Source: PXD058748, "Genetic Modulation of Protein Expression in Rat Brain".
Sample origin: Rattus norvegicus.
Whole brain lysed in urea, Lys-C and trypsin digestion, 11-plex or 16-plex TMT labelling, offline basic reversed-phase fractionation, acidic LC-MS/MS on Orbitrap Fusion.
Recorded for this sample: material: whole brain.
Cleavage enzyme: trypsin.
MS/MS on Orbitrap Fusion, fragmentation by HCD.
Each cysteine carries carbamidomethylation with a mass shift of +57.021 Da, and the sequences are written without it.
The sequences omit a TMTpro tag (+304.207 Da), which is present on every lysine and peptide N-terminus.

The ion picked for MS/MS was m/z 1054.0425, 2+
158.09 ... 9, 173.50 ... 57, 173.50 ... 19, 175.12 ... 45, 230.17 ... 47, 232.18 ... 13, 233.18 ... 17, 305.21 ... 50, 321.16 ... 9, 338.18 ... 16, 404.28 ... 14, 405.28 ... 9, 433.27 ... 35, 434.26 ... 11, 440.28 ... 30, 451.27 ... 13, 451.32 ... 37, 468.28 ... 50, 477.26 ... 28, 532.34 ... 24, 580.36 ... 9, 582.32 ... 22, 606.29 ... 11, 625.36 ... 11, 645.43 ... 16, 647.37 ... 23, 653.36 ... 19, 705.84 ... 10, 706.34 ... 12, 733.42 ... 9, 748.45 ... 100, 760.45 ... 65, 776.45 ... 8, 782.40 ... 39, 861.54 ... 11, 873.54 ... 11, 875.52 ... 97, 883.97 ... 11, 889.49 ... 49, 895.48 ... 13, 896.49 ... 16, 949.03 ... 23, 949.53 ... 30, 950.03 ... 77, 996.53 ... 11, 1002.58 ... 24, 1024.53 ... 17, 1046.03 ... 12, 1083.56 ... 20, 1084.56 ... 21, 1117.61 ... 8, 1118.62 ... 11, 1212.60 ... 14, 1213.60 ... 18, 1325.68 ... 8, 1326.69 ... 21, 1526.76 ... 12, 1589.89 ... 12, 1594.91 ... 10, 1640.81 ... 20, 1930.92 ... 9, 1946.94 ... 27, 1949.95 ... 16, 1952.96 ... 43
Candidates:
1. YNAELESGNQFVLYR: almost certain
Molecular formula: C89[13C]7H144N22[15N]2O29
Precursor error: -0.1 ppm
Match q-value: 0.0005
Precursor neutral mass: 2106.070 Da
Annotated peaks:
ion	m/z
y1	175.12
y2	338.18
y3	451.27
y8	996.53
y9	1083.56
y10	1212.60
y11	1325.68
b1	468.28
b2	582.32
b3	653.36
b4	782.40
b5	895.48
b6	1024.53
y1-NH3	158.09
y2-NH3	321.16
a1	440.28
a3	625.36
tag ion	305.21
y9 isotope	1084.56
y10 isotope	1213.60